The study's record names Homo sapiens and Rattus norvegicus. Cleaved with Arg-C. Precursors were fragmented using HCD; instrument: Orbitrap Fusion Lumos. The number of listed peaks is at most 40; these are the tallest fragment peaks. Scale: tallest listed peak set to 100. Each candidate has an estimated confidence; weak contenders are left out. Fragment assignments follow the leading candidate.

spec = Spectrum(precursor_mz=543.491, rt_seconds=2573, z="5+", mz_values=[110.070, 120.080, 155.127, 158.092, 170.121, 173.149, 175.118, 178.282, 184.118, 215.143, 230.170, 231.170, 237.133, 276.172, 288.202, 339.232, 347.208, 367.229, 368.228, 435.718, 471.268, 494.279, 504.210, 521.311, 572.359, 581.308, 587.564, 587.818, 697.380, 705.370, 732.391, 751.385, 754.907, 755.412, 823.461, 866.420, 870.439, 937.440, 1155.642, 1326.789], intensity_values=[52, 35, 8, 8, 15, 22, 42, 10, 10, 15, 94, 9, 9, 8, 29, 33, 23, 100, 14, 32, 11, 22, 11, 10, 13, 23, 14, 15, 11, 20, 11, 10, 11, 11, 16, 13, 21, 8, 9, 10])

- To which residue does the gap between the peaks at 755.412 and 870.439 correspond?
  It works out to 115.027, which fits aspartate (D) (residue mass 115.027).

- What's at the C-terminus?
  It is arginine (R).

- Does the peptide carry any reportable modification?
  Affirmative: a TMT 6/10/11-plex tag on the N-terminus and a TMT 6/10/11-plex tag on K11.

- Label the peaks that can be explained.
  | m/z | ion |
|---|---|
| 175.118 | y(1) +R |
| 276.172 | y(2) +T |
| 347.208 | y(3) +A |
| 494.279 | y(4) +F |
| 581.308 | y(5) +S |
| 866.420 | y(8) +NGN |
| 937.440 | y(9) +A |
| 705.370 | y(11)++ +K(+229.16)D |
| 754.907 | y(12)++ +V |
| 367.229 | b(1) +(+229.16)-H |
| 184.118 | b(1)++ |
| 521.311 | b(3) +PG |
| 755.412 | b(5) +SF |
| 870.439 | b(6) +D |
| 435.718 | b(6)++ |
| 158.092 | y(1)-NH3 |
| 339.232 | a(1) |
| 504.210 | internal PGSFD |
| 110.070 | immonium H |
| 120.080 | immonium F |
| 230.170 | tag ion |

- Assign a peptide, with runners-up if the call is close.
  (+229.16)-HPGSFDVVHVK(+229.16)DANGNSFATR, probability 99%